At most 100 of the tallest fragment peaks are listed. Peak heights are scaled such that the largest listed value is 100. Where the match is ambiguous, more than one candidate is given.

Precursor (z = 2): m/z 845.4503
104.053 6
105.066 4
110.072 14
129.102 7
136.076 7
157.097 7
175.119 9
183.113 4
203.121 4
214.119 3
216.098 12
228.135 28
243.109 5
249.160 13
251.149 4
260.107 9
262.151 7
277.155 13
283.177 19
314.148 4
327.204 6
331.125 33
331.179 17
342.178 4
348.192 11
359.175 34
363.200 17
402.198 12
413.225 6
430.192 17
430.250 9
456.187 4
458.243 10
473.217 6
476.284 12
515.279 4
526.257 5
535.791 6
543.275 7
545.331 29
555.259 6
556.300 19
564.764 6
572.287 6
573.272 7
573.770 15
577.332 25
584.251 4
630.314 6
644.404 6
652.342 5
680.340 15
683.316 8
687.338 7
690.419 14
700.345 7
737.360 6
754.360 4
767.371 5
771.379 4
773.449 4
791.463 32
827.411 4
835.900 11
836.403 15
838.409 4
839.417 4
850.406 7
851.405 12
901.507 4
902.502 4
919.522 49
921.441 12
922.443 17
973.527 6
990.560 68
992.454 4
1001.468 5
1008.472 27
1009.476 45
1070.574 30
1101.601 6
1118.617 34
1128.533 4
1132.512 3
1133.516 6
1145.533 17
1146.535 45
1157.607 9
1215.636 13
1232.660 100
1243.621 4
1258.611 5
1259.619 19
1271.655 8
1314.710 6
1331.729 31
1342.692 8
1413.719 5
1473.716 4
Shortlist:
1) VGAMVNQAQTLTLTSR: 0.99
Explained intensity: 48%
Cleavages seen: 14 of 15
Source protein: ornithine aminotransferase (Celly_0230, F0RH27)
Position in protein: 67-82
Taxon: Cellulophaga lytica
Precursor neutral mass: 1688.886 Da
Order not shown by the fragments: V1-G2
Labelled peaks: 104.053 imm(M); 129.102 a2; 157.097 b2; 175.119 y1; 214.119 int VN; 228.135 b3; 243.109 int NQ; 260.107 int GAM; 262.151 y2; 314.148 int NQA; 331.179 a4; 342.178 int VNQ; 359.175 b4; 363.200 y3; 430.250 a5; 458.243 b5; 473.217 int MVNQ; 476.284 y4; 555.259 b6-NH3; 572.287 b6; 577.332 y5; 683.316 b7-NH3; 690.419 y6; 700.345 b7; 754.360 b8-NH3; 771.379 b8; 773.449 y7-H2O; 791.463 y7; 901.507 y8-H2O; 902.502 y8-NH3; 919.522 y8; 973.527 y9-NH3; 990.560 y9; 1101.601 y10-NH3; 1118.617 y10; 1215.636 y11-NH3; 1232.660 y11; 1314.710 y12-NH3; 1331.729 y12

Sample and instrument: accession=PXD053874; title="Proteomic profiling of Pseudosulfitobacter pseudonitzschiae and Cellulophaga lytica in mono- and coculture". Species listed for the study: Cellulophaga lytica and Pseudosulfitobacter pseudonitzschiae. Conditions of this sample: material: cells from agar colonies; medium: RMAR agar (1.2% agar). For digestion, trypsin was used. The measurements used Orbitrap Exploris 480 as the mass spectrometer and HCD for fragmentation.